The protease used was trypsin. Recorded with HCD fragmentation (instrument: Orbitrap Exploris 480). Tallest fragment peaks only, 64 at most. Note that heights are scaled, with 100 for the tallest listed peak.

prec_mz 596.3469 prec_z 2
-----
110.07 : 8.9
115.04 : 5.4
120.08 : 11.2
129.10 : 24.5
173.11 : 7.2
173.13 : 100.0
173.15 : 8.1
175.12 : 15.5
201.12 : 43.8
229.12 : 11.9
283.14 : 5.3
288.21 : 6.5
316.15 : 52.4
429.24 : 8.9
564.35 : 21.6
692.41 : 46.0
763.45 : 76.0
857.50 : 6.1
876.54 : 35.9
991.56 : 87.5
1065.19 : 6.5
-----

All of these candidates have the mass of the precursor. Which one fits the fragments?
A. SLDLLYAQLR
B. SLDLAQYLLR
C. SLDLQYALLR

It is B, SLDLAQYLLR.

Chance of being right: 99%
Annotation: y1 at 175.12, y2 at 288.21, y4 at 564.35, y5 at 692.41, y6 at 763.45, y7 at 876.54, y8 at 991.56, b2 at 201.12, b3 at 316.15, b4 at 429.24, a2 at 173.13, int(LD) at 229.12